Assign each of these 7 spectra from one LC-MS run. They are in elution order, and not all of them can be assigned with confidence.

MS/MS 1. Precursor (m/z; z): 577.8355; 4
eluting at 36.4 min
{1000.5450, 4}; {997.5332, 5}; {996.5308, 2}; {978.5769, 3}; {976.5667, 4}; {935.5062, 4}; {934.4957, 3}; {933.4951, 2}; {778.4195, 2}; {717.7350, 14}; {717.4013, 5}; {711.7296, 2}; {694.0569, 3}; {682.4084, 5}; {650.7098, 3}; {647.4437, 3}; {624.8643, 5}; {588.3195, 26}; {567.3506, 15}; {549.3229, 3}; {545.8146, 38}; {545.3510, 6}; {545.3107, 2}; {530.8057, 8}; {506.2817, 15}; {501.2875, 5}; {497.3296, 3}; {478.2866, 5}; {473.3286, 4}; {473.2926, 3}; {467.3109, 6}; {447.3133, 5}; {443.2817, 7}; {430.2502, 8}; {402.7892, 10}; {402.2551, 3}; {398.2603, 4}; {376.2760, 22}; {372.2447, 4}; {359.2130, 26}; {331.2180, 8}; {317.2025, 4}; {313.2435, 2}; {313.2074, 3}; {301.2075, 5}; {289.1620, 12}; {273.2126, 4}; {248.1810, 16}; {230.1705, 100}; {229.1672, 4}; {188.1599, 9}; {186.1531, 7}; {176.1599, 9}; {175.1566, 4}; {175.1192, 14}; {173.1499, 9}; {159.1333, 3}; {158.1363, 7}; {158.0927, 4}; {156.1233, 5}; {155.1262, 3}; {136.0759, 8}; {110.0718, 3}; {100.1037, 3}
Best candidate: (tmt)-EGASK(tmt)DEAEEAK(tmt)K(tmt)
Certainty: moderate
Fragment assignments:
m/z 376.28: y1
m/z 402.79: y3^2
m/z 467.31: y4^2
m/z 567.35: y6^2
m/z 650.71: y12^3
m/z 359.21: b1
m/z 588.32: b7^2
m/z 331.22: a1
m/z 230.17: whole tag

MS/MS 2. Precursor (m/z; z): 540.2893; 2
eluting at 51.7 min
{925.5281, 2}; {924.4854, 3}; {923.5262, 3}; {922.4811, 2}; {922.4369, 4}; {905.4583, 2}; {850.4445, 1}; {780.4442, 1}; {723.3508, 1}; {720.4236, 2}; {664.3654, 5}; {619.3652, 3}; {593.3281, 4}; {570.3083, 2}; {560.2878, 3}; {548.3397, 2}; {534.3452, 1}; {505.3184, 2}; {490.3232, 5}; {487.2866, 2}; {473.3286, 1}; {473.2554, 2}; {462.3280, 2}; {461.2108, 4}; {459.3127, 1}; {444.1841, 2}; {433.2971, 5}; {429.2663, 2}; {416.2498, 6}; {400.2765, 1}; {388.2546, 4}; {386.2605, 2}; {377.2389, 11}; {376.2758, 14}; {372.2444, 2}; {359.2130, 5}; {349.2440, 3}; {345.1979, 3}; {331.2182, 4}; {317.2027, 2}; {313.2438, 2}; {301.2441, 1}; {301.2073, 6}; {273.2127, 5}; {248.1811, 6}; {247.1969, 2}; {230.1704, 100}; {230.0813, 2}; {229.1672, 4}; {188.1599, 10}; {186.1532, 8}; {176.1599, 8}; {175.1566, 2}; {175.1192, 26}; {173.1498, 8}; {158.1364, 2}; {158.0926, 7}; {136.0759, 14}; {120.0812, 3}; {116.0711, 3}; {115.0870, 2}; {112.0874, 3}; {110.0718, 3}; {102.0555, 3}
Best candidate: no peptide assigned

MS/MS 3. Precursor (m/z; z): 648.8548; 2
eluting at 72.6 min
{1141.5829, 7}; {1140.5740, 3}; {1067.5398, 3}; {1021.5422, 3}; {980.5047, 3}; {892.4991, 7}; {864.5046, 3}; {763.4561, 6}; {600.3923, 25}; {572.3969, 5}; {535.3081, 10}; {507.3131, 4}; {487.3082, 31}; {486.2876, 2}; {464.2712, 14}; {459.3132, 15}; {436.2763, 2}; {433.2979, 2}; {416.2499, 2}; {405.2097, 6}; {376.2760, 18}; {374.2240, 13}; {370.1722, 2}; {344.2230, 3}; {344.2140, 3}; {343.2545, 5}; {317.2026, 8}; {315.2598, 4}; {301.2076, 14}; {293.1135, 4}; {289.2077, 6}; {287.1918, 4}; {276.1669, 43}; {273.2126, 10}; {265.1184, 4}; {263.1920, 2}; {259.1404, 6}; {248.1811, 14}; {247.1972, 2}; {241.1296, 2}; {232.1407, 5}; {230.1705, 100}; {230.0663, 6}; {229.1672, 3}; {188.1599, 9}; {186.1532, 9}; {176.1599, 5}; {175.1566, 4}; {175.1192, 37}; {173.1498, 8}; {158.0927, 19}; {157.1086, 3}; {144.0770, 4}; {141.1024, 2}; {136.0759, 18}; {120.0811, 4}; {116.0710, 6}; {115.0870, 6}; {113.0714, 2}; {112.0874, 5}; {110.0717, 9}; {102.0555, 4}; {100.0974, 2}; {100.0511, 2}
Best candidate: not identified

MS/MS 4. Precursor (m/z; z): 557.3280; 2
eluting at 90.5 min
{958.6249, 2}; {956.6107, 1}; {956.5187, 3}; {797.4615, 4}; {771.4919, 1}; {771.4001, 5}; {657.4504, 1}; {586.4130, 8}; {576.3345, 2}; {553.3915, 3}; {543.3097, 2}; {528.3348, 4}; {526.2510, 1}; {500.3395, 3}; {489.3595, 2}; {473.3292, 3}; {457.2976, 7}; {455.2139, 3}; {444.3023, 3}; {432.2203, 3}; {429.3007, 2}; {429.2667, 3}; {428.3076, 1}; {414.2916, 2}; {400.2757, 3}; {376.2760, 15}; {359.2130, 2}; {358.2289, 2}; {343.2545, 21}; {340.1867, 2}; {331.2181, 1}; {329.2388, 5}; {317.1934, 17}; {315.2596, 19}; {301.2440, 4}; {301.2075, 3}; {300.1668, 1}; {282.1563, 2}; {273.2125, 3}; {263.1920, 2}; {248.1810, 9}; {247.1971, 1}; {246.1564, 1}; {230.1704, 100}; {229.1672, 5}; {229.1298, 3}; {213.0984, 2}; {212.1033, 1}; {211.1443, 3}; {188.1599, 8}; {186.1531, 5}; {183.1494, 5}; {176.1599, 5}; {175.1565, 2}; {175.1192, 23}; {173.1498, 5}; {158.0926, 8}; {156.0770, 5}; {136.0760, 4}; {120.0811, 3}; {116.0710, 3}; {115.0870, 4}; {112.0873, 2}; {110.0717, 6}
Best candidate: (tmt)-LPLEDAAR
Certainty: high
Fragment assignments:
m/z 175.12: y1
m/z 246.16: y2
m/z 317.19: y3
m/z 432.22: y4
m/z 771.40: y7
m/z 343.25: b1
m/z 553.39: b3
m/z 797.46: b5
m/z 158.09: y1-NH3
m/z 229.13: y2-NH3
m/z 300.17: y3-NH3
m/z 315.26: a1
m/z 340.19: int. PLE
m/z 455.21: int. PLED
m/z 526.25: int. PLEDA
m/z 112.09: imm. R-NH3
m/z 230.17: whole tag

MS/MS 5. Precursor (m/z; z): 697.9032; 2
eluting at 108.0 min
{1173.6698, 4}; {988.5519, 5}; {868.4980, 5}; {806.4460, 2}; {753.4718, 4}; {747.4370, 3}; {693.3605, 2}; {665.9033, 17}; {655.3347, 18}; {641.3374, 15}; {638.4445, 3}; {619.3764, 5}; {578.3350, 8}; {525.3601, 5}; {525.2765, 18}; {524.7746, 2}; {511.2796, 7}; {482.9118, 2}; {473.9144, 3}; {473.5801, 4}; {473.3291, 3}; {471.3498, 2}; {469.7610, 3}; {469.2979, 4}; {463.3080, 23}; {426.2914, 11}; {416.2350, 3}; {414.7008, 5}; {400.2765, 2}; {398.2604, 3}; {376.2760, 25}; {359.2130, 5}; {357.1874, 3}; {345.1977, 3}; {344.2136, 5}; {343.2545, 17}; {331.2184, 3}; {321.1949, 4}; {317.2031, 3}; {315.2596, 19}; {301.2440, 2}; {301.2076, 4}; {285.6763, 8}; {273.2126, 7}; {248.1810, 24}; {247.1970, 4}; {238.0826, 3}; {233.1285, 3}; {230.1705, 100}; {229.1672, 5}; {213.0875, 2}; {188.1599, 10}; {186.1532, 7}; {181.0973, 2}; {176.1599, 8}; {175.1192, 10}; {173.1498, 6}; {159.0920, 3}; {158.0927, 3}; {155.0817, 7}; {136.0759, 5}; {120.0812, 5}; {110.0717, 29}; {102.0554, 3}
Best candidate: (tmt)-IM(ox)VIDDSK(tmt)
Certainty: high
Fragment assignments:
m/z 376.28: y1
m/z 463.31: y2
m/z 578.34: y3
m/z 693.36: y4
m/z 806.45: y5
m/z 343.25: b1
m/z 988.55: y7-CH4SO
m/z 426.29: b2-CH4SO
m/z 525.36: b3-CH4SO
m/z 638.44: b4-CH4SO
m/z 753.47: b5-CH4SO
m/z 868.50: b6-CH4SO
m/z 315.26: a1
m/z 665.90: precursor-CH4SO^2
m/z 230.17: whole tag

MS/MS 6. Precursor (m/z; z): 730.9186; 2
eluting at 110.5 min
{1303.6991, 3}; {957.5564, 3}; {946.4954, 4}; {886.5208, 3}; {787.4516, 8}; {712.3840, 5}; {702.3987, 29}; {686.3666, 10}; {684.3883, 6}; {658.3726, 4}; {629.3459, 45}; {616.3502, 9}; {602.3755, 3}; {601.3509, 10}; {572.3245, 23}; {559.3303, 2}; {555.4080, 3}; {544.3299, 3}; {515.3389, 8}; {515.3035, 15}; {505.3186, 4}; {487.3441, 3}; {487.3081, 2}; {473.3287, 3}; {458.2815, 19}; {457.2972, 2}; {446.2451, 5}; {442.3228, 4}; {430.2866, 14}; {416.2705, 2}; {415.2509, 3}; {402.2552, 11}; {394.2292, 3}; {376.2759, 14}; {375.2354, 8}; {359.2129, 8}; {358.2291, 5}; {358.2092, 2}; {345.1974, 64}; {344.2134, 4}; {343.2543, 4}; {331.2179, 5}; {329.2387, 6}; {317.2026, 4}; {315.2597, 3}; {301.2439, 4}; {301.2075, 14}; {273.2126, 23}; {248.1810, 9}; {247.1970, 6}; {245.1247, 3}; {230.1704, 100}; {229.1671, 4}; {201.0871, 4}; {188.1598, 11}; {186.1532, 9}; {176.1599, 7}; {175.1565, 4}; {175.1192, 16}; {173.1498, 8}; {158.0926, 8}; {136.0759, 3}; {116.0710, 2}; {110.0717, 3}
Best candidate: (tmt)-TSLAQGVAELSR
Certainty: high
Fragment assignments:
m/z 175.12: y1
m/z 375.24: y3
m/z 331.22: b1
m/z 602.38: b4
m/z 787.45: b6
m/z 886.52: b7
m/z 957.56: b8
m/z 158.09: y1-NH3
m/z 245.12: y2-NH3
m/z 358.21: y3-NH3
m/z 230.17: whole tag

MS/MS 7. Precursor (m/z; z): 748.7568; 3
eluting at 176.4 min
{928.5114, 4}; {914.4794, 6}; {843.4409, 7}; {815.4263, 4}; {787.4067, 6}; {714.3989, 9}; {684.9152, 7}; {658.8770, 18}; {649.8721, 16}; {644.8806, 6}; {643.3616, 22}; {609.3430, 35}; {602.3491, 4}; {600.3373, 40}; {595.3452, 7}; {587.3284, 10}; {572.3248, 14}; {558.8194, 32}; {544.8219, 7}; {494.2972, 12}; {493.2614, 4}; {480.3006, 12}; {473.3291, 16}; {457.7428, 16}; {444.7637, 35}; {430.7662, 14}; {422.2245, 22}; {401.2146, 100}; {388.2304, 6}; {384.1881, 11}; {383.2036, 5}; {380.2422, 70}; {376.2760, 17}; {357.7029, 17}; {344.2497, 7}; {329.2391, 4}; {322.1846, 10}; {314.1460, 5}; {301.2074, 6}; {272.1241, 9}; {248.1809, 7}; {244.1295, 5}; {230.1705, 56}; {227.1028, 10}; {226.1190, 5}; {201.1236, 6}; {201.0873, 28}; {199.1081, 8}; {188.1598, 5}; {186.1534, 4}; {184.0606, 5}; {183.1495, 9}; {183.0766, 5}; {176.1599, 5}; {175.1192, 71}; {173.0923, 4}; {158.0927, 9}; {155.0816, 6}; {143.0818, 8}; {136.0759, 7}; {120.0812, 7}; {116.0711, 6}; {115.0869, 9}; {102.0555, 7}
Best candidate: (tmt)-K(tmt)GDEVETVILSVDPER
Certainty: high
Fragment assignments:
m/z 175.12: y1
m/z 401.21: y3
m/z 815.43: y7
m/z 928.51: y8
m/z 380.24: b3^2
m/z 444.76: b4^2
m/z 494.30: b5^2
m/z 558.82: b6^2
m/z 609.34: b7^2
m/z 658.88: b8^2
m/z 158.09: y1-NH3
m/z 383.20: y3-H2O
m/z 384.19: y3-NH3
m/z 600.34: b7-H2O^2
m/z 649.87: b8-H2O^2
m/z 199.11: int. PE-CO
m/z 201.12: int. TV
m/z 227.10: int. PE
m/z 102.06: imm. E
m/z 230.17: whole tag

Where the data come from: Digestion enzyme: trypsin. Fragment spectra were generated by HCD and measured on Q Exactive HF.